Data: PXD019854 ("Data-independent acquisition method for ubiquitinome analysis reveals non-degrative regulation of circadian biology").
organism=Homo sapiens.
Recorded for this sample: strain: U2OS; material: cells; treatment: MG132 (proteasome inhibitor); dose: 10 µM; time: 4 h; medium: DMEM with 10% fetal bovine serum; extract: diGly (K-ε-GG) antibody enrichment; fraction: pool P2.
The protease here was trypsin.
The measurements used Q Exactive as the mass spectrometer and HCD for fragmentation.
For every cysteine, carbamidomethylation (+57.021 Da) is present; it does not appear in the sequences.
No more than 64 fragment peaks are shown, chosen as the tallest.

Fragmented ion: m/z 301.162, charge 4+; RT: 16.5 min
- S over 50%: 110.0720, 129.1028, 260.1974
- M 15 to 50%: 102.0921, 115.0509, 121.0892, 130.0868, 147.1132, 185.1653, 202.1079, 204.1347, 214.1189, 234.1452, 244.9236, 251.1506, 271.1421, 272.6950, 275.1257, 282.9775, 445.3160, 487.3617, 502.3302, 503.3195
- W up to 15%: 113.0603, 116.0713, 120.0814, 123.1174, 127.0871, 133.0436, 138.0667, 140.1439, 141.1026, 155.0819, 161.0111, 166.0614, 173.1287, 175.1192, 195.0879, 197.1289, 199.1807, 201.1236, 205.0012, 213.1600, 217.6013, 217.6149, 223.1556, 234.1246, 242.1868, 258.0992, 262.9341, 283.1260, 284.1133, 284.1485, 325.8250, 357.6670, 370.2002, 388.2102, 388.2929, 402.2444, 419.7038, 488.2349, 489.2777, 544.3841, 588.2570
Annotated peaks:
147.1132 → y1
234.1452 → y2
588.2570 → y5
419.7038 → y7++
488.2349 → y8++
325.8250 → y8+++
251.1506 → b4++
129.1028 → y1-H2O
130.0868 → y1-NH3
199.1807 → a2
388.2102 → internal LHH
110.0720 → Imm-H
133.0436 → Imm-C(cam)
ID: LLHHLCGHSK, probability 0.98
PTMs: only the fixed ones
Chemical formula: C52H84N18O13S
Calculated monoisotopic mass: 1200.6186 Da
Matched intensity: 33%
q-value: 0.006
Taxon: Homo sapiens
Residues whose order the peaks leave open: C6-H8